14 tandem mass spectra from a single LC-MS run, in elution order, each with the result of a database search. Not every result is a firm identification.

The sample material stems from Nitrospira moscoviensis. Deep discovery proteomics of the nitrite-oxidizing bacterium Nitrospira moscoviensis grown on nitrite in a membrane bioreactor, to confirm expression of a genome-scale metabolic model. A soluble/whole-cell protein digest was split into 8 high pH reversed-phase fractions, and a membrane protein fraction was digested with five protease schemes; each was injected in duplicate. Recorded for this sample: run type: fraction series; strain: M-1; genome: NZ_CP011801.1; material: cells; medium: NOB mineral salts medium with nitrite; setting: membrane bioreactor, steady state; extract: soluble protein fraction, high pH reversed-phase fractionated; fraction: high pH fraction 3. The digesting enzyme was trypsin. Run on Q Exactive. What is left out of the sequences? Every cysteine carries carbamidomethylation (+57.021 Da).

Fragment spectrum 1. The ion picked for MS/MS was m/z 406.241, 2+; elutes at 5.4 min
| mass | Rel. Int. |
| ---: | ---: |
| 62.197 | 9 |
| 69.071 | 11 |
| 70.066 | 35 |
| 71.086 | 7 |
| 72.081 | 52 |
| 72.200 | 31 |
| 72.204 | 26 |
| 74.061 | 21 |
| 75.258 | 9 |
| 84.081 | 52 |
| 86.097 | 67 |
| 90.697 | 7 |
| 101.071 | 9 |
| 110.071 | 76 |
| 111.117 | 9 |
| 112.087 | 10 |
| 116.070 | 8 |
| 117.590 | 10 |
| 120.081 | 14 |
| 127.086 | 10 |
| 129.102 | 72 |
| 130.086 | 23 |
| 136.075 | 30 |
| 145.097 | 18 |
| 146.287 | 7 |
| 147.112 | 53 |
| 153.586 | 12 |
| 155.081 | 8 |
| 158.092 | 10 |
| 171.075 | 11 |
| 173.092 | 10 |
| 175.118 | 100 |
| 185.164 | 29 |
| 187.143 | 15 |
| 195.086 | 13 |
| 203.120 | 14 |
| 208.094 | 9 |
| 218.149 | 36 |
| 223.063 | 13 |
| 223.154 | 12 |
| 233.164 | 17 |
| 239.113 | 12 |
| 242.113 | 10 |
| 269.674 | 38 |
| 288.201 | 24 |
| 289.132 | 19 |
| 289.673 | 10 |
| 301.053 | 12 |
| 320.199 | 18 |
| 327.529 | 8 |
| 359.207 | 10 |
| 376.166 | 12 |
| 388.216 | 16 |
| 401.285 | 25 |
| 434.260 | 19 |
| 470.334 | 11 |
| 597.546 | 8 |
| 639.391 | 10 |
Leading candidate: ATTHILR
Probability: 98%
Interpreted peaks: imm T = 74.06; imm L/I = 86.10; imm H = 110.07; imm R-17 = 112.09; a2 = 145.10; b2-18 = 155.08; y1-17 = 158.09; b2 = 173.09; y1 = 175.12; y4^2 = 269.67; y2 = 288.20; y5^2 = 320.20; y3 = 401.29; y5 = 639.39

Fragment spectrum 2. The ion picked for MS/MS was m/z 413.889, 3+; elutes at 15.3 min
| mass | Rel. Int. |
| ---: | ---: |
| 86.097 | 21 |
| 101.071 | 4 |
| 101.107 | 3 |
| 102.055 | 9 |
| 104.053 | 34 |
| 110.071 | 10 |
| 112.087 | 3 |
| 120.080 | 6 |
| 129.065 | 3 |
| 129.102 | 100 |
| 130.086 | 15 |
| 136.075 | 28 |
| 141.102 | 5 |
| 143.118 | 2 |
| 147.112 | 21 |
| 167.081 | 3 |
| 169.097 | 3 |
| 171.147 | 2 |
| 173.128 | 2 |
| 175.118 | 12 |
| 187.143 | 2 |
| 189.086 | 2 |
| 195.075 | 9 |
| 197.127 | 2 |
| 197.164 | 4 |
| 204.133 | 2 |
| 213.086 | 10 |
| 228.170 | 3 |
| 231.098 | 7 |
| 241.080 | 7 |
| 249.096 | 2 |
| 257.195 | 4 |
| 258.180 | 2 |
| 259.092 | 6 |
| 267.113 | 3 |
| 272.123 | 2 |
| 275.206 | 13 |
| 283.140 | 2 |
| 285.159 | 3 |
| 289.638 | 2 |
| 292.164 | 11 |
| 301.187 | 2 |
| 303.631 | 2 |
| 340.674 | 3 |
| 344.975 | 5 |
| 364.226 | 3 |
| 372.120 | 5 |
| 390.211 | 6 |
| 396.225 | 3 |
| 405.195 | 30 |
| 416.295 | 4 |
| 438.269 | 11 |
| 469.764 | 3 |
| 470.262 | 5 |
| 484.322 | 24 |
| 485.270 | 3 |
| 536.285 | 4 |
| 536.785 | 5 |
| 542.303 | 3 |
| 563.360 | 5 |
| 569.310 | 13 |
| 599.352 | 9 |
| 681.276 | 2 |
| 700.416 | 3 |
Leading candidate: APDQQHFLKR
Probability: 90%
Interpreted peaks: imm L/I = 86.10; imm Q = 101.07; imm K = 101.11; imm H = 110.07; imm R-17 = 112.09; imm F = 120.08; a2 = 141.10; b2 = 169.10; y1 = 175.12; y9^3 = 390.21; y3 = 416.30; y7-17^2 = 470.26; y8^2 = 536.29; y8^2 iso1 = 536.79; y4 = 563.36; y5 = 700.42

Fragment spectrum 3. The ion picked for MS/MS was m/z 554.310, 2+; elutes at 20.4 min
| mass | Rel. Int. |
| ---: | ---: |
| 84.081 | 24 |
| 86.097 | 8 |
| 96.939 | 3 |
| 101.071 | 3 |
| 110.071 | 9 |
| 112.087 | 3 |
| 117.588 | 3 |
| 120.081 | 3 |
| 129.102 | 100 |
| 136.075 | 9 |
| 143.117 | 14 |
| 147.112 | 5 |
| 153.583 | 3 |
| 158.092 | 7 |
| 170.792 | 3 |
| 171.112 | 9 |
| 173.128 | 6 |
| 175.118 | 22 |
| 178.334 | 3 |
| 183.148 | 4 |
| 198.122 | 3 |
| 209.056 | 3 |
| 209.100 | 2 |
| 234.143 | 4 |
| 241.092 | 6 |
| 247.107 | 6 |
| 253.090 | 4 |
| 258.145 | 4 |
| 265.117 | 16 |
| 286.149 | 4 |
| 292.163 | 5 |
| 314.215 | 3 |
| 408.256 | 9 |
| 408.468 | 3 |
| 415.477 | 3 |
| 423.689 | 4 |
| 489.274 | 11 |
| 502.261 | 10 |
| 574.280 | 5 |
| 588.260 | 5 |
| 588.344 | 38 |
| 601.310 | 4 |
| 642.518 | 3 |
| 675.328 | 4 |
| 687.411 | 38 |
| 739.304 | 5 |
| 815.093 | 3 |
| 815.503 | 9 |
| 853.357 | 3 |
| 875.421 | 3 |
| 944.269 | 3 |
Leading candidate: EYKVVTNVR
Probability: 99%
Interpreted peaks: imm K-17 = 84.08; imm R-17 = 112.09; imm Y = 136.08; y1-17 = 158.09; y1 = 175.12; a2 = 265.12; y7^2 = 408.26; y4 = 489.27; b4-18 = 502.26; y5 = 588.34; y6 = 687.41; y7 = 815.50

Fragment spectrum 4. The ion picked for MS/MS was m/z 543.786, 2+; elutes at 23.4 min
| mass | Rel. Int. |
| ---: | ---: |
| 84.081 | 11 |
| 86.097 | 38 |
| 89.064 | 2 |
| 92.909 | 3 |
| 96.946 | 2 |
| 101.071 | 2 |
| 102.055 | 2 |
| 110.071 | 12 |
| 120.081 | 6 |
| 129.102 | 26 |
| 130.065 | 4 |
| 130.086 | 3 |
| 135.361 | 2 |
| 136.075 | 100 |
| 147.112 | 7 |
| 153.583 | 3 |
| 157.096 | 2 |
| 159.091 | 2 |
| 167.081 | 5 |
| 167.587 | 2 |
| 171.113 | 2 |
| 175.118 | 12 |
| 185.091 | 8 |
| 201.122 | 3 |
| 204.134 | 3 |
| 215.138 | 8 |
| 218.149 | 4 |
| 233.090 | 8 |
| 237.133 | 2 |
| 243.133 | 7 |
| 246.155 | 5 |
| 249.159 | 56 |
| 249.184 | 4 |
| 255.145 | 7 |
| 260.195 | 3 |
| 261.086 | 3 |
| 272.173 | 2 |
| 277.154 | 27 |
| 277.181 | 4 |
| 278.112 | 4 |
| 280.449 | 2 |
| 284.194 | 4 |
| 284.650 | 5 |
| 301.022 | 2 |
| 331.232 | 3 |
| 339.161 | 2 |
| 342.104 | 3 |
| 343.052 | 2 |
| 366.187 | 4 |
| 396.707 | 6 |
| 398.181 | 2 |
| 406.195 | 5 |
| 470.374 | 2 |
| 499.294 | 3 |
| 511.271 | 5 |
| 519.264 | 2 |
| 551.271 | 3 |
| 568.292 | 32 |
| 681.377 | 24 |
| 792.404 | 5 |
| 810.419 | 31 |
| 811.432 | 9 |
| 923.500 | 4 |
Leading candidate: YLELGGAHAR
Probability: 99%
Interpreted peaks: imm L/I = 86.10; imm E = 102.06; imm H = 110.07; imm Y = 136.08; internal-LG = 171.11; y1 = 175.12; internal-LE-28 = 215.14; internal-LE = 243.13; y2 = 246.16; a2 = 249.16; b2 = 277.15; y6^2 = 284.65; y3-17 = 366.19; y8-18^2 = 396.71; b3 = 406.20; y5 = 511.27; y6-17 = 551.27; y6 = 568.29; y7 = 681.38; y8-18 = 792.40; y8 = 810.42; y9 = 923.50

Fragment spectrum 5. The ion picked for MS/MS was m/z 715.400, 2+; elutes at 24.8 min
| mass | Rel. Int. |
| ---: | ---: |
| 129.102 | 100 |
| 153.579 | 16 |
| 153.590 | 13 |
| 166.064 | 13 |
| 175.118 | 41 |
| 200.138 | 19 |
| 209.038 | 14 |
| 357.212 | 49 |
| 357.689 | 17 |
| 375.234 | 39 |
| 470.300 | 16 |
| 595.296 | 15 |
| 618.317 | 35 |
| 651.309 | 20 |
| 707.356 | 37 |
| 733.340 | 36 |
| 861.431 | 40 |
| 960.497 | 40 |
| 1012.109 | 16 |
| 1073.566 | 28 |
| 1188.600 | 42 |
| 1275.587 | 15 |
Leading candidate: LKDIVKDQDLSR
Probability: 98%
Interpreted peaks: y1 = 175.12; b3 = 357.21; y3 = 375.23; b4 = 470.30; y5 = 618.32; y6 = 733.34; y7 = 861.43; y8 = 960.50; y10 = 1188.60

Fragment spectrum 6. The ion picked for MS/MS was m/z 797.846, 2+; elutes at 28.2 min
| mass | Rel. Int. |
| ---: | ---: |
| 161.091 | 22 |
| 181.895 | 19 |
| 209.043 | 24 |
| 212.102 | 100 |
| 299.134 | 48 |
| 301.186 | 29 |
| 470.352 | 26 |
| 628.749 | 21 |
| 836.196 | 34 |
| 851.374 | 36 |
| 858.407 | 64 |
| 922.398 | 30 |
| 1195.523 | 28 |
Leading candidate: TSPNSWAETNM(+15.99)QGR
Probability: 60%
Interpreted peaks: a2 = 161.09; internal-SPN = 299.13; y7 = 851.37; y8-64 = 858.41; y8 = 922.40; y10 = 1195.52

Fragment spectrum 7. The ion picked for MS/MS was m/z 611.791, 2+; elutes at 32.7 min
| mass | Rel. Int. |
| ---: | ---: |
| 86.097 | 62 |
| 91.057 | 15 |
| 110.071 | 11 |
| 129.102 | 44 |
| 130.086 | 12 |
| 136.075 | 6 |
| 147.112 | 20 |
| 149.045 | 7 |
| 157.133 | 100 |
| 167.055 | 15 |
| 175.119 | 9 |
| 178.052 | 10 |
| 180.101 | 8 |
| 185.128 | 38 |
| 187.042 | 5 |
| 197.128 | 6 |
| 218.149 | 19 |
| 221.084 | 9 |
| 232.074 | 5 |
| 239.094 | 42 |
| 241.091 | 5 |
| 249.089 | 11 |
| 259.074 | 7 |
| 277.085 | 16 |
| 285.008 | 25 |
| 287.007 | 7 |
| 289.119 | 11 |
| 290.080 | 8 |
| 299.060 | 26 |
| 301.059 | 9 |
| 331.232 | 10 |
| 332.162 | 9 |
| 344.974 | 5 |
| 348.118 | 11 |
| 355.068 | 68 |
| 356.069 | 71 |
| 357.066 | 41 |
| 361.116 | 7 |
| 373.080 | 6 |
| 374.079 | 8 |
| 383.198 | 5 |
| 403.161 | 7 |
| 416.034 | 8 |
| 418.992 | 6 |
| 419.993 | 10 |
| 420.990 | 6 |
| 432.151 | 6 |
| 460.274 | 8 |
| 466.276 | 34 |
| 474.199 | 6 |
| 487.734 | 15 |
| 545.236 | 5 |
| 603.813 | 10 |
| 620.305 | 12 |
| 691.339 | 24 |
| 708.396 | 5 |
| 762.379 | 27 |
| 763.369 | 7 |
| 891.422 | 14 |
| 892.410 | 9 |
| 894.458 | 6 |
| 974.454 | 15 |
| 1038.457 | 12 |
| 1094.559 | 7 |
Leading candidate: AIM(+15.99)EAACELAK
Probability: 99%
Interpreted peaks: imm L/I = 86.10; y1-18 = 129.10; y1-17 = 130.09; y1 = 147.11; a2 = 157.13; b2 = 185.13; y2 = 218.15; y3 = 331.23; b3 = 332.16; internal-M(+15.99)EA = 348.12; internal-ACE = 361.12; internal-CEL = 403.16; internal-EAAC = 432.15; y4 = 460.27; internal-ACEL = 474.20; y5 = 620.31; y6 = 691.34; y7 = 762.38; y8 = 891.42; y9-64 = 974.45; y9 = 1038.46

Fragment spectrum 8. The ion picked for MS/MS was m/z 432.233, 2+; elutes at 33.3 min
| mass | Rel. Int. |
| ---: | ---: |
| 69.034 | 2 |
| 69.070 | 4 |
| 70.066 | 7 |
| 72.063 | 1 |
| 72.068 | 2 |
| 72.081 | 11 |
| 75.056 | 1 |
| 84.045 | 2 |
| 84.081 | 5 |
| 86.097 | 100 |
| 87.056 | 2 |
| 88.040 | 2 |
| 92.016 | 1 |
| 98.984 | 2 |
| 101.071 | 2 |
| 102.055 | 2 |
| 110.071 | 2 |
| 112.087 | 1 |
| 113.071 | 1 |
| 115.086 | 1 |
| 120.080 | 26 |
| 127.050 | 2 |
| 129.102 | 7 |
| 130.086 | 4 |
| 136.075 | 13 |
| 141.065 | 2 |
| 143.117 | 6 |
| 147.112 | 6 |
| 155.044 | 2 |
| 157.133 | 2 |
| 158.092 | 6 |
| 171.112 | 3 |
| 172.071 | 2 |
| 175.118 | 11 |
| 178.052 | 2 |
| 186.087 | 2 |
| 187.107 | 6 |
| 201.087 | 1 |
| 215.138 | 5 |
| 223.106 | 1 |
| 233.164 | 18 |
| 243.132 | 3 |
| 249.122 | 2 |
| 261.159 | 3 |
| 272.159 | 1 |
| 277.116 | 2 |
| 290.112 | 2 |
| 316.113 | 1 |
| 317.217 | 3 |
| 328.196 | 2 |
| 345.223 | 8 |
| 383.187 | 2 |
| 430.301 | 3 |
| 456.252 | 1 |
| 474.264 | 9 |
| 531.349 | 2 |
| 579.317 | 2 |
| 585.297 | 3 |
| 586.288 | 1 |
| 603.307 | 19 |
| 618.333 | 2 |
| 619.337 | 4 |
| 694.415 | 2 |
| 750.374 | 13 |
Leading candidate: IFEEGIR
Probability: 98%
Interpreted peaks: imm E-18 = 84.05; imm L/I = 86.10; imm E = 102.06; imm R-17 = 112.09; imm F = 120.08; internal-GI-28 = 143.12; y1-17 = 158.09; internal-GI = 171.11; y1 = 175.12; a2 = 233.16; internal-FE-28 = 249.12; b2 = 261.16; internal-FE = 277.12; internal-EEG = 316.11; y3-17 = 328.20; y3 = 345.22; y4-18 = 456.25; y4 = 474.26; y5-18 = 585.30; y5 = 603.31; y6 = 750.37

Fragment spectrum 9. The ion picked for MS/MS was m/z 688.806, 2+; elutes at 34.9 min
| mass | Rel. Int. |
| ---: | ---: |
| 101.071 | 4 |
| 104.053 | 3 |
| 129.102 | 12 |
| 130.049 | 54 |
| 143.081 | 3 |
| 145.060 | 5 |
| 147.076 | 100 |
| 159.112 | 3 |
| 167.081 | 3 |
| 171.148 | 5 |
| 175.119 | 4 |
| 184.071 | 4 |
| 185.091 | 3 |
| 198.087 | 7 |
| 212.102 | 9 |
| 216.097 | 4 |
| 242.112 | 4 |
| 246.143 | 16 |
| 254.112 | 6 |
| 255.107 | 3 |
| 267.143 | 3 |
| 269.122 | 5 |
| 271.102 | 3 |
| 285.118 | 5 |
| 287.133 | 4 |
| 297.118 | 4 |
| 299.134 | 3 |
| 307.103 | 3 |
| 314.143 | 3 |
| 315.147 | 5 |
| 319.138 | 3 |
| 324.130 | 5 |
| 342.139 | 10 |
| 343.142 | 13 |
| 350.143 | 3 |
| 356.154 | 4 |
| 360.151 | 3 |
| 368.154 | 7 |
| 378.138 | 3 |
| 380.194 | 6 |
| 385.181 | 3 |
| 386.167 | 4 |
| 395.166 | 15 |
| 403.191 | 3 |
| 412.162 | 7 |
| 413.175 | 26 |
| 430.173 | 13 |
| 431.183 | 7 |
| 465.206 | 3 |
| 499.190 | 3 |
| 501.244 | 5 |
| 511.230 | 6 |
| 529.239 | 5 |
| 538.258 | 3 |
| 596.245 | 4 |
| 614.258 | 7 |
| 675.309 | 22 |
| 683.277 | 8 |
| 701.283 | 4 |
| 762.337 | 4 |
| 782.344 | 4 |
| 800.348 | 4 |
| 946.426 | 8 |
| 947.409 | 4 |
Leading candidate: GSGSAAPSSPGGMSVQ
Probability: 90%
Interpreted peaks: imm Q = 101.07; imm M = 104.05; y1-17 = 130.05; internal-AA = 143.08; b2 = 145.06; y1 = 147.08; internal-PS-18 = 167.08; b3-18 = 184.07; internal-PS = 185.09; internal-GSA-18 = 198.09; internal-PGG = 212.10; internal-GSA = 216.10; internal-SPG = 242.11; y2 = 246.14; b4-18 = 271.10; internal-GSAA = 287.13; internal-SPGG = 299.13; b5-18 = 342.14; internal-PGGM = 343.14; b5 = 360.15; a6 = 403.19; b6-18 = 413.18; internal-PGGMS = 430.17; b6 = 431.18; internal-PGGMSV = 529.24; y7 = 675.31; y8 = 762.34; y10 = 946.43

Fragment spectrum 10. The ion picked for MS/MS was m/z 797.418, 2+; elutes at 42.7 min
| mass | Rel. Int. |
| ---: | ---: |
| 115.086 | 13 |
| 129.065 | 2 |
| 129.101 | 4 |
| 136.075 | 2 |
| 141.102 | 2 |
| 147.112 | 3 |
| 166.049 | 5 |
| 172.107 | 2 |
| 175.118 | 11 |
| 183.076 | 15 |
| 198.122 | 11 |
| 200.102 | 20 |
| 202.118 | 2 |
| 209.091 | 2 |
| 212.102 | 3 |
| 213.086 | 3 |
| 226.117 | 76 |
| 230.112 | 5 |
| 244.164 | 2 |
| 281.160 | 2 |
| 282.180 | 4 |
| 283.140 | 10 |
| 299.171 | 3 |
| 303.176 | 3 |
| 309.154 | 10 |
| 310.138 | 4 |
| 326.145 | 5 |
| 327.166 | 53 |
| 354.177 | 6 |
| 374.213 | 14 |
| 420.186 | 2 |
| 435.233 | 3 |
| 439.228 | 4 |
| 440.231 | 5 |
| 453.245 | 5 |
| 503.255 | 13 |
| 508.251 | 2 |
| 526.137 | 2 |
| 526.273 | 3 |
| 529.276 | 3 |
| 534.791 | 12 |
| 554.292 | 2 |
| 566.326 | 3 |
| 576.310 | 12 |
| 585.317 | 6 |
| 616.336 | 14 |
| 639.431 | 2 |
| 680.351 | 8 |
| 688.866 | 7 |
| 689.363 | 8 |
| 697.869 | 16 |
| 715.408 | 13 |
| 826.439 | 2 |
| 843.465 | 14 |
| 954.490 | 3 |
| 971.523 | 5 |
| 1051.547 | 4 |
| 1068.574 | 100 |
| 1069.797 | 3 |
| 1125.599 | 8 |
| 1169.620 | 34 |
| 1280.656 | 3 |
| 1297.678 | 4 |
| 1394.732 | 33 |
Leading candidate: AQPQTPQQVIEAQR
Probability: 99%
Interpreted peaks: a2 = 172.11; y1 = 175.12; b2-17 = 183.08; internal-QP-28 = 198.12; b2 = 200.10; internal-QT-28 = 202.12; internal-QT-18 = 212.10; internal-QP = 226.12; internal-QT = 230.11; y2 = 303.18; internal-PQT-18 = 309.15; internal-PQT = 327.17; internal-QPQ = 354.18; y3 = 374.21; internal-PQQV = 453.25; y4 = 503.26; b5-18 = 508.25; y9-17^2 = 526.27; y9^2 = 534.79; internal-PQQVI = 566.33; y10-18^2 = 576.31; y10^2 = 585.32; y5 = 616.34; y12-18^2 = 688.87; y12-17^2 = 689.36; y12^2 = 697.87; y6 = 715.41; y7-17 = 826.44; y7 = 843.47; y8-17 = 954.49; y8 = 971.52; y9-17 = 1051.55; y9 = 1068.57; y10 = 1169.62; y11-17 = 1280.66; y11 = 1297.68; y12 = 1394.73

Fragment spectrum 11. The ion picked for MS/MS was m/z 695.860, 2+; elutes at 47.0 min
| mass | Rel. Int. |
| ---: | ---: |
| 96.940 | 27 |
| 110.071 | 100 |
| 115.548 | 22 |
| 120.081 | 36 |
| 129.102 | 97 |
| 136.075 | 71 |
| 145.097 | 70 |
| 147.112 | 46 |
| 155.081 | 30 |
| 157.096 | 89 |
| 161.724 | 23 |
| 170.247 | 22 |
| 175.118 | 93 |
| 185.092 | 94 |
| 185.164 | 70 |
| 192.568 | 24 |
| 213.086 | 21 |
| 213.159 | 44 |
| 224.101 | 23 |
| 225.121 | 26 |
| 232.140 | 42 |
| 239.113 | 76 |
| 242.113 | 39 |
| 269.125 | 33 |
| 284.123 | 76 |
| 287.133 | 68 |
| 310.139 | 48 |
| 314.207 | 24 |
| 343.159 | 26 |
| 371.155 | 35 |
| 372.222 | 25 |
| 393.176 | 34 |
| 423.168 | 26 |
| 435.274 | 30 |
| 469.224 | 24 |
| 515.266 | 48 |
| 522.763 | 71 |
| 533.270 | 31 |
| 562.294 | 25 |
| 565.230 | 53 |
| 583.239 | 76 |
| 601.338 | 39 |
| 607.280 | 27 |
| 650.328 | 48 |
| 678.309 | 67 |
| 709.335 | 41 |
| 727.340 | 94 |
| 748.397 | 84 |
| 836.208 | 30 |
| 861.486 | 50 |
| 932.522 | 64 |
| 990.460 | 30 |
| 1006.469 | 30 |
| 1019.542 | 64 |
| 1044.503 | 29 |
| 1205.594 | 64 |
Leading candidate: LVTASGITDVSDGR
Probability: 90%
Interpreted peaks: y1 = 175.12; a2 = 185.16; b2 = 213.16; y2 = 232.14; b3 = 314.21; y5 = 533.27; y10 = 1006.47
Probable second peptide in the scan: SPGESALFIQQGR, 2+, precursor 695.36. Ions: b2 = 185.09; b3 = 242.11; b4 = 371.16; y5 = 601.34; y7 = 861.49; y8 = 932.52

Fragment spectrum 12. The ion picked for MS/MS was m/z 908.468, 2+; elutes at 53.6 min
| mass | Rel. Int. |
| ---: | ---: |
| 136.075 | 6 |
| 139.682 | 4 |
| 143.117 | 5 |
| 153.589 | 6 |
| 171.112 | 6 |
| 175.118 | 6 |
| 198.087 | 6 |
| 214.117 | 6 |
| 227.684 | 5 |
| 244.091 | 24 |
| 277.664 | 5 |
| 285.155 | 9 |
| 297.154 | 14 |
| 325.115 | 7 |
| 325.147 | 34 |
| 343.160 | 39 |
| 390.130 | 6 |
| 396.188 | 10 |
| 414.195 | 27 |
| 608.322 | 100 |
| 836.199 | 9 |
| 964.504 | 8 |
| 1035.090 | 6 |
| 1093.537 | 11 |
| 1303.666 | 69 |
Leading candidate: ENVAVPLELAGDPHAGAR
Probability: 90%
Interpreted peaks: internal-VA-28 = 143.12; internal-VA = 171.11; y1 = 175.12; internal-NV = 214.12; b2 = 244.09; internal-NVA = 285.16; b3-18 = 325.15; b3 = 343.16; b4-18 = 396.19; b4 = 414.20; y6 = 608.32; y11 = 1093.54; y13 = 1303.67

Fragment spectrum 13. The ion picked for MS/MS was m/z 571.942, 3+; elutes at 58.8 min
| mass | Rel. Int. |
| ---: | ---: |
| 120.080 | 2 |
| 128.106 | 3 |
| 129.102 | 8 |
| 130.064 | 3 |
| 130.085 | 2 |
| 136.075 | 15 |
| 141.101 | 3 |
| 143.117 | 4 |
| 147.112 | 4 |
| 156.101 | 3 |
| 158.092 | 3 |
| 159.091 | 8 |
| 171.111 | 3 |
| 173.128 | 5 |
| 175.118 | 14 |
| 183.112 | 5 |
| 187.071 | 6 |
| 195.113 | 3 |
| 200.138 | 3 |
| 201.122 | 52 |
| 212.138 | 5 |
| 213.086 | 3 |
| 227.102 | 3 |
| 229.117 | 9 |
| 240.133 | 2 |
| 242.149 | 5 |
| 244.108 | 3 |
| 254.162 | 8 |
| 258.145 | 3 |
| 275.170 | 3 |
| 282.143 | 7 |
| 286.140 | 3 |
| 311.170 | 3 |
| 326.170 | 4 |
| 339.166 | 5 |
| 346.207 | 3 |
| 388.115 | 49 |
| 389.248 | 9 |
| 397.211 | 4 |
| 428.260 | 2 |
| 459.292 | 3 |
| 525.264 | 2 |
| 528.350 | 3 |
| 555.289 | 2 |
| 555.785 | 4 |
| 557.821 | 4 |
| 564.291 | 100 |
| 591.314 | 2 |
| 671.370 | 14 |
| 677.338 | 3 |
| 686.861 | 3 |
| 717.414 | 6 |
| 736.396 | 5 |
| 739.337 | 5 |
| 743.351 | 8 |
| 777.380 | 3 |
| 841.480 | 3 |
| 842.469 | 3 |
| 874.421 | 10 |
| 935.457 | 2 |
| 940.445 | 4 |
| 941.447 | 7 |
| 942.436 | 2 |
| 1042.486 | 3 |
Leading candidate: DLGWDPRPGESDLTR
Probability: 99%
Interpreted peaks: internal-LG-28 = 143.12; y1-17 = 158.09; imm W = 159.09; internal-LG = 171.11; y1 = 175.12; a2 = 201.12; internal-DP = 213.09; b2 = 229.12; internal-GW = 244.11; internal-PR = 254.16; a3 = 258.15; b3 = 286.14; y3 = 389.25; y10-18^2 = 555.29; y10-17^2 = 555.79; y10^2 = 564.29; y5 = 591.31; y13^2 = 743.35; y8 = 874.42
Probable second peptide in the scan: EGLGLPDLAQK, 2+, precursor 570.81. Ions: y1 = 147.11; b2 = 187.07; y2 = 275.17; y3 = 346.21; y4 = 459.29; y6 = 671.37; y8 = 841.48

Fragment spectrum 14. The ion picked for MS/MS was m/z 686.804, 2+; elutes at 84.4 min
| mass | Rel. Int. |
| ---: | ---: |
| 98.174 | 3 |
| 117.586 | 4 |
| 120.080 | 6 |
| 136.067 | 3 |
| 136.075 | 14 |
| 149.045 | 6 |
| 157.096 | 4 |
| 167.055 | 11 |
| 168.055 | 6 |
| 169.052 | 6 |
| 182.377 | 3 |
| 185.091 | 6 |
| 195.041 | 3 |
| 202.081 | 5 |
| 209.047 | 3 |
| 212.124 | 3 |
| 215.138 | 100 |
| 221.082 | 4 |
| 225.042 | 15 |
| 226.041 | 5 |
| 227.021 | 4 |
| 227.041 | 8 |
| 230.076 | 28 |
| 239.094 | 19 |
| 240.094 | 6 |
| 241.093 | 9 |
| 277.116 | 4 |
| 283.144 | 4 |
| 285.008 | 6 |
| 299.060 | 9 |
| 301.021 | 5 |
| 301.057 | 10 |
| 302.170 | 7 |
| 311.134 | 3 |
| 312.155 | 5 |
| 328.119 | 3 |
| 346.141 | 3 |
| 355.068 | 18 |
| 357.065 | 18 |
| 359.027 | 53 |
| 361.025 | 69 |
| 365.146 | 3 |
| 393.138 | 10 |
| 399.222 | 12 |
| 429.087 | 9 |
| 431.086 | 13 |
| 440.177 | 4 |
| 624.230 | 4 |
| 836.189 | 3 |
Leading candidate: DNYFEYAAPSPV
Probability: 90%
Interpreted peaks: imm F = 120.08; imm Y = 136.08; a2 = 202.08; y2 = 215.14; b2 = 230.08; y3 = 302.17; a3 = 365.15; b3 = 393.14; y4 = 399.22; internal-YFE = 440.18